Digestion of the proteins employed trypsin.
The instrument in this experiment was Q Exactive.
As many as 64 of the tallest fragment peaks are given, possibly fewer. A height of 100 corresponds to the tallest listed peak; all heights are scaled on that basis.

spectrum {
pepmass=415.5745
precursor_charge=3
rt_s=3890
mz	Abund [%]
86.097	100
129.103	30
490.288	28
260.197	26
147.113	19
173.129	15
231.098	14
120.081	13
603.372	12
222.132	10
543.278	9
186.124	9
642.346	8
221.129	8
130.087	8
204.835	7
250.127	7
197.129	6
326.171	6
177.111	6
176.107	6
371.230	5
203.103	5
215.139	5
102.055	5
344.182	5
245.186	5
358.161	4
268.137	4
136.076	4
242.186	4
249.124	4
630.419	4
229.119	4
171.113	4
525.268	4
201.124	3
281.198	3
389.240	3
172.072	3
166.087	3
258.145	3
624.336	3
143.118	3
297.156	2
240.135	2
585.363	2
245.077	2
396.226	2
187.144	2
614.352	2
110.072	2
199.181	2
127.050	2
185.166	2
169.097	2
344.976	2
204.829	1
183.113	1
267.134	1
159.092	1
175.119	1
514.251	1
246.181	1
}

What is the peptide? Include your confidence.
{"GKLDEVITELK": "almost certain, 99%"}

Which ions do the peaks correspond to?
147.113	y1
260.197	y2
389.240	y3
490.288	y4
603.372	y5
186.124	b2
543.278	b5
642.346	b6
129.103	y1-H2O
130.087	y1-NH3
242.186	y2-H2O
371.230	y3-H2O
585.363	y5-H2O
169.097	b2-NH3
281.198	b3-H2O
396.226	b4-H2O
525.268	b5-H2O
624.336	b6-H2O
614.352	a6
187.144	internal-IT-CO
197.129	internal-IT-H2O
201.124	internal-LD-CO
203.103	internal-TE-CO
215.139	internal-IT
229.119	internal-LD
231.098	internal-TE
245.077	internal-DE
326.171	internal-ITE-H2O
344.182	internal-ITE
358.161	internal-LDE
86.097	imm. L/I
102.055	imm. E